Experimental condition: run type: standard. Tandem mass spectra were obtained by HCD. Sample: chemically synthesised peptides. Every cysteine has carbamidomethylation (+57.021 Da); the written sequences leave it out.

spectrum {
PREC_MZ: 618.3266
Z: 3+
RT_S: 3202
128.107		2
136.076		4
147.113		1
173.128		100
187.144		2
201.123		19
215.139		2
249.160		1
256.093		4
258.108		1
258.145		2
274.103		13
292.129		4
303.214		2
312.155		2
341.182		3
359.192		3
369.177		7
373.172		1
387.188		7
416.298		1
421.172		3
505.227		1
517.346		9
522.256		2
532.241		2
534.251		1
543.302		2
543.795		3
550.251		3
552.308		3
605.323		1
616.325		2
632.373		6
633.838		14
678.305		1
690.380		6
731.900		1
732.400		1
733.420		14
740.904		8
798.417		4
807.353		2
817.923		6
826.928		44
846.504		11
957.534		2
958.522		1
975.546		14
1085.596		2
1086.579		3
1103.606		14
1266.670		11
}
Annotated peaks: y1 +K = 147.113, y2 +R = 303.214, y3 +L = 416.298, y4 +T = 517.346, y5 +D = 632.373, y6 +T = 733.420, y7 +L = 846.504, y8 +E = 975.546, y9 +Q = 1103.606, y9 2+ = 552.308, y10 +Y = 1266.670, y10 2+ = 633.838, y11 2+ +L = 690.380, y12 2+ +T = 740.904, y13 2+ +D = 798.417, y14 2+ +G = 826.928, b2 +SL = 201.123, b3 +G = 258.145, b4 +D = 373.172, y8-H2O = 957.534, y8-NH3 = 958.522, y9-H2O = 1085.596, y9-NH3 = 1086.579, y9-H2O 2+ = 543.302, y9-NH3 2+ = 543.795, y12-H2O 2+ = 731.900, y14-H2O 2+ = 817.923, a2 = 173.128, internal-TL-CO = 187.144, internal-TL = 215.139, internal-GDT-H2O = 256.093, internal-QE = 258.108, internal-GDT = 274.103, internal-YQ = 292.129, internal-LGDT = 387.188, internal-YQE = 421.172, Imm-Y = 136.076, y12-H2O 2+ isotope = 732.400
Putative peptide: SLGDTLYQELTDTLRK (99%)
Modified residues: none
Formula: C80H133N21O29
Calculated monoisotopic mass: 1851.9578 Da
Error: +0.1 ppm
Share of listed intensity explained: 91%
Cleavages seen: 14 of 15